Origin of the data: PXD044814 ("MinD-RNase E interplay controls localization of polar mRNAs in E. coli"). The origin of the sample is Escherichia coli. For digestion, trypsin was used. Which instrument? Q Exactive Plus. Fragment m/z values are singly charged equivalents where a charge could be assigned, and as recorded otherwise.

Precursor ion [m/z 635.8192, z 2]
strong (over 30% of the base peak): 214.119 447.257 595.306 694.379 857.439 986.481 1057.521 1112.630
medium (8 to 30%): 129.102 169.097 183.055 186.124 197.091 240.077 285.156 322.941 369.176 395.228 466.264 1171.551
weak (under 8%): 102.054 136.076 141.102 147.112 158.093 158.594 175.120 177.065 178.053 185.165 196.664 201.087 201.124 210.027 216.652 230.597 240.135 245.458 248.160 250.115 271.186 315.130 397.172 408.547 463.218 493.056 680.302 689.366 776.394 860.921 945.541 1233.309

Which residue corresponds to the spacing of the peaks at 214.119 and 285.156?
Peak-to-peak difference 71.037; matches alanine (A), residue mass 71.037.

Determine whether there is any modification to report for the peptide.
The answer is no.

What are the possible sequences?
  VNAEYVEAFTK | 99%

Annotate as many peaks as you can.
147.11 -> y1+, 248.16 -> y2+, 395.23 -> y3+, 466.26 -> y4+, 595.31 -> y5+, 694.38 -> y6+, 857.44 -> y7+, 986.48 -> y8+, 1057.52 -> y9+, 1171.55 -> y10+, 214.12 -> b2+, 285.16 -> b3+, 129.10 -> y1-H2O+, 197.09 -> b2-NH3+, 397.17 -> b4-NH3+, 186.12 -> a2+, 201.09 -> internal AE, 315.13 -> internal NAE, 463.22 -> internal AEYV, 102.05 -> immonium E, 136.08 -> immonium Y

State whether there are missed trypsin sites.
Zero missed sites.

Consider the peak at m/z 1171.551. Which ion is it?
The ion at m/z 1171.551 is y10+, corresponding to the last 10 residues (NAEYVEAFTK), charge 1+.